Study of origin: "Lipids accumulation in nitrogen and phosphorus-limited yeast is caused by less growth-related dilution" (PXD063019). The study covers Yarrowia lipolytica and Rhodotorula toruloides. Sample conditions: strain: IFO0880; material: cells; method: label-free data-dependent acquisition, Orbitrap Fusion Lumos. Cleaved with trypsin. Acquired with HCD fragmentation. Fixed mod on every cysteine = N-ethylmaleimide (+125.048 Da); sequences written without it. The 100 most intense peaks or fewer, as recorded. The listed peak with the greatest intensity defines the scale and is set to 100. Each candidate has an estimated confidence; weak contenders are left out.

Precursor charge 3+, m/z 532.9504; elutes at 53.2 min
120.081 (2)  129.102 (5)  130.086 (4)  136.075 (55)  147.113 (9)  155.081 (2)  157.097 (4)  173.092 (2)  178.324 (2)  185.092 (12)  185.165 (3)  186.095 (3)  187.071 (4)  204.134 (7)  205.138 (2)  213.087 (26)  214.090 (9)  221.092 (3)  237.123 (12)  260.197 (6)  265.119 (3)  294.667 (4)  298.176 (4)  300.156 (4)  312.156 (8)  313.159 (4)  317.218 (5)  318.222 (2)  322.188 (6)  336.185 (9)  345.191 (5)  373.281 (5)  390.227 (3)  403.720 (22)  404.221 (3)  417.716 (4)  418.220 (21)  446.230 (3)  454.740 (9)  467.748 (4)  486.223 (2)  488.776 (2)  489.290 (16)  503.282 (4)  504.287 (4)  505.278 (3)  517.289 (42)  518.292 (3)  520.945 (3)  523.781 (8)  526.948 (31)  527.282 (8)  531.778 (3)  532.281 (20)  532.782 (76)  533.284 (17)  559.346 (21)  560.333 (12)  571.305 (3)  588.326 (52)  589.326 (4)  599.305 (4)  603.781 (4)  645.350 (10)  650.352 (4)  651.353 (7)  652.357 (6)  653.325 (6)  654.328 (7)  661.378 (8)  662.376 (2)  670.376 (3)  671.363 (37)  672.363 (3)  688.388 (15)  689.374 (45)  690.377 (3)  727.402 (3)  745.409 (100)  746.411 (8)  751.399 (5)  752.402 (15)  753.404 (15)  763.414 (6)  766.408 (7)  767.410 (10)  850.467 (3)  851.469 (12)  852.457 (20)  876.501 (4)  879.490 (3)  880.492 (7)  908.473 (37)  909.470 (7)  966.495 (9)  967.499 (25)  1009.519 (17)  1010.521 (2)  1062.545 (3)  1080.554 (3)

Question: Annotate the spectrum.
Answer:
y(1) 147.11
y(2) 260.20
y(3) 373.28
y(5) 559.35
y(6) 688.39
y(7) 745.41
y(8) 908.47
y(8)²⁺ 454.74
y(9) 1009.52
y(10) 1080.55
b(4) 418.22
b(5) 517.29
b(6) 588.33
b(6)²⁺ 294.67
b(7) 689.37
b(7)²⁺ 345.19
y(1)-H2O 129.10
y(1)-NH3 130.09
y(6)-H2O 670.38
y(7)-H2O 727.40
y(10)-H2O 1062.55
b(6)-NH3 571.31
b(7)-H2O 671.36
b(7)-H2O²⁺ 336.19
b(8)-H2O²⁺ 417.72
b(9)-H2O²⁺ 446.23
b(12)-H2O²⁺ 603.78
a(4) 390.23
a(5) 489.29
a(6) 560.33
a(7) 661.38
parent-H2O³⁺ 526.95
int AT-H2O 155.08
int AT 173.09
int GE 187.07
int YG 221.09
int TY-CO 237.12
int TY 265.12
int GEL 300.16
imm(F) 120.08
imm(Y) 136.08
b(5) M+1 518.29
parent-H2O³⁺ M+1 527.28
b(6) M+1 589.33
a(7) M+1 662.38
b(7)-H2O M+1 672.36
b(7) M+1 690.38
y(7) M+1 746.41
y(8) M+1 909.47
y(9) M+1 1010.52

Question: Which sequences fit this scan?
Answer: RGGFVATYGEGELLK
Confidence: 99%

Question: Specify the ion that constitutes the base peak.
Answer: The identity of the m/z 745.409 peak is y(7): the last 7 residues (GEGELLK), charge 1+.